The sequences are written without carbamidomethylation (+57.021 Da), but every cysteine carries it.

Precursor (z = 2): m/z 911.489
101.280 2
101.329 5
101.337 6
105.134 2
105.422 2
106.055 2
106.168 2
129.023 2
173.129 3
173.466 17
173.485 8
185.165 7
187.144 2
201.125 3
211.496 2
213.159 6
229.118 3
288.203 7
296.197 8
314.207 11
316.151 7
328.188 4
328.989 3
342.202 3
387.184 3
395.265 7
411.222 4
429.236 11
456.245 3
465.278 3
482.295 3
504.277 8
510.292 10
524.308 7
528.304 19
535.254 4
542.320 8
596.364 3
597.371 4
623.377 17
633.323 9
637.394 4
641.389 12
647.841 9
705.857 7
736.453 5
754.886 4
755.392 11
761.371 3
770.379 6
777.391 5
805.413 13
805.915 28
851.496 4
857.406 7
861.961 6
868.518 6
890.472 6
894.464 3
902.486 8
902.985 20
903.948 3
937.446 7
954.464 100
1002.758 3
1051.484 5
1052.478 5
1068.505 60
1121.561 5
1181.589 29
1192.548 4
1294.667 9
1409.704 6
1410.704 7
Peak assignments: y2 +LR (288.203); y4 +SE (504.277); y5 +E (633.323); y6 +H (770.379); y7 +S (857.406); y8 +P (954.464); y9 +N (1068.505); y10 +L (1181.589); y11 +L (1294.667); y11²⁺ (647.841); y12 +D (1409.704); y13²⁺ +V (754.886); y14²⁺ +T (805.413); y15²⁺ +L (861.961); b2 +VL (213.159); b3 +T (314.207); b5 +VD (528.304); b6 +L (641.389); b8 +LN (868.518); y8-NH3 (937.446); y9-NH3 (1051.484); b3-H2O (296.197); b4-H2O (395.265); b5-H2O (510.292); b6-H2O (623.377); b7-H2O (736.453); b8-NH3 (851.496); a2 (185.165); parent-H2O²⁺ (902.486); parent-NH3²⁺ (902.985); int(TV-CO) (173.129); int(TV) (201.125); int(DL) (229.118); int(TVD) (316.151); int(VDL) (328.188); int(DLL) (342.202); int(LTVD) (429.236); int(DLLN) (456.245); y9-NH3 isotope (1052.478); y12 isotope (1410.704)
ID: VLTVDLLNPSHESELR - secure, 99%
Chemical formula: C79H132N22O27
Matched intensity: 73%
Backbone bonds with an ion: 13 of 15
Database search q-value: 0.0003
Taxon: Schizosaccharomyces japonicus
Measured neutral mass: 1820.963 Da
Order taken from the database: S13-E14, L15-R16

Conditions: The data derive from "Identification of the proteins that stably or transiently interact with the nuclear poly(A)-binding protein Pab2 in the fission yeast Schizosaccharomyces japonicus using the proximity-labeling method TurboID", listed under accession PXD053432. Sample from Schizosaccharomyces japonicus. Recorded for this sample: material: vegetative cells; genotype: Pab2-TurboID fusion; treatment: bait: Pab2-TurboID proximity labeling; extract: streptavidin enrichment of biotinylated proteins. Protease for the digest: trypsin. Acquisition: HCD on Orbitrap Fusion.